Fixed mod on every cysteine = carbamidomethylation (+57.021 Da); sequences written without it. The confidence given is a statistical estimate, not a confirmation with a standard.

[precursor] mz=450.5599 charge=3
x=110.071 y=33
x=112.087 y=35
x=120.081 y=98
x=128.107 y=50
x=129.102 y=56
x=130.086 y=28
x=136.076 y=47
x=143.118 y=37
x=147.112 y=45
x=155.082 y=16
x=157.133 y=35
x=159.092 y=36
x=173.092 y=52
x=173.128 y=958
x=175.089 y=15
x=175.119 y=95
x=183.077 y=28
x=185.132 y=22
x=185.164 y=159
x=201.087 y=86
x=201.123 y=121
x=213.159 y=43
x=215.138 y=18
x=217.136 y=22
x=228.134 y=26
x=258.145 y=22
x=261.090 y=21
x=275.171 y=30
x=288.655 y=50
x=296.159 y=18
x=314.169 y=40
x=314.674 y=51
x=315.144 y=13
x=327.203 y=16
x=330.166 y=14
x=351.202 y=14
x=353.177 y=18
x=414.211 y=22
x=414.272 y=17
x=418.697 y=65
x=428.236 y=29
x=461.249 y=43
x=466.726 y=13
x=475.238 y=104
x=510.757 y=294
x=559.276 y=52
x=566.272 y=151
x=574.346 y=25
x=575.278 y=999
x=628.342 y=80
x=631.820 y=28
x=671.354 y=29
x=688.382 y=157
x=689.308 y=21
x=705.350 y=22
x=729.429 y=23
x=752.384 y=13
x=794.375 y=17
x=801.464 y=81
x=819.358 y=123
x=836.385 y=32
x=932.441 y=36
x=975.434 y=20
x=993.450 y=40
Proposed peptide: SIEALMEMNRR [confident]
Modified residues: none
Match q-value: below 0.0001
Observed mass: 1348.658 Da
Residues whose order the peaks leave open: M8-R10
Explained peaks: 112.087 is immonium R-NH3 | 173.092 is internal EA-CO | 173.128 is a2 | 175.119 is y1 | 183.077 is internal EA-H2O | 201.087 is internal EA | 201.123 is b2 | 261.090 is internal ME | 288.655 is y4++ | 296.159 is internal IEA-H2O | 314.169 is internal IEA | 330.166 is b3 | 353.177 is y5++ | 418.697 is y6++ | 428.236 is y3-NH3 | 466.726 is y7-NH3++ | 475.238 is y7++ | 510.757 is y8++ | 559.276 is y4-NH3 | 566.272 is y9-H2O++ | 575.278 is y9++ | 631.820 is y10++ | 705.350 is y5 | 819.358 is y6-NH3 | 836.385 is y6 | 932.441 is y7-NH3

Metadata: The study's record names Homo sapiens and Mus musculus. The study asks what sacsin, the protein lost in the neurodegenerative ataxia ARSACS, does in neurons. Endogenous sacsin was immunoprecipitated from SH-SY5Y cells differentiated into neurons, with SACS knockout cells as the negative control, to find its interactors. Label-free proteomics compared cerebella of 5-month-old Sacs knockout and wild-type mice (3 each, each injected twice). Peptides were generated by digestion with trypsin. Fragmentation type: HCD.